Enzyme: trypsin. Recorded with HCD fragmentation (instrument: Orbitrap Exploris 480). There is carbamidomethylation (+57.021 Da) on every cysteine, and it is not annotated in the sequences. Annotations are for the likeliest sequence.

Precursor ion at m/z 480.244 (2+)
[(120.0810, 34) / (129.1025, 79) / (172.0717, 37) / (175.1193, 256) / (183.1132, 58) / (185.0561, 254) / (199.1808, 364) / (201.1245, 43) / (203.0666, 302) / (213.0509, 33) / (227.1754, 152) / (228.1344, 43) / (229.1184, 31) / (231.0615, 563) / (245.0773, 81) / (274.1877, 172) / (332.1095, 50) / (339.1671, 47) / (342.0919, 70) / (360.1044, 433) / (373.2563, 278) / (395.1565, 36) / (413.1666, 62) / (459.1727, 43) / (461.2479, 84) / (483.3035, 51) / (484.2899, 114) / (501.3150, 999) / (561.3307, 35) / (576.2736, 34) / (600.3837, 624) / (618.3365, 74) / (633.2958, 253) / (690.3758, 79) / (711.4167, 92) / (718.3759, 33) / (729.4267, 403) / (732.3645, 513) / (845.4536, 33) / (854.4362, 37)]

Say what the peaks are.
175.1193 (y1), 274.1877 (y2), 373.2563 (y3), 501.3150 (y4), 600.3837 (y5), 729.4267 (y6), 231.0615 (b2), 360.1044 (b3), 459.1727 (b4), 483.3035 (y4-H2O), 484.2899 (y4-NH3), 711.4167 (y6-H2O), 213.0509 (b2-H2O), 342.0919 (b3-H2O), 203.0666 (a2), 332.1095 (a3), 201.1245 (int(EV-CO)), 228.1344 (int(VQ)), 229.1184 (int(EV)), 245.0773 (int(DE))

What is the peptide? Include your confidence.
{"DDEVQVVR": "99%"}

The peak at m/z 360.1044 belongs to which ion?
m/z 360.1044 represents b3, namely the first 3 residues (DDE), charge 1+.

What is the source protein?
Large ribosomal subunit protein uL24 (Rpl26, P61255), residues 52 to 59 (other genes whose proteins hold it: 1).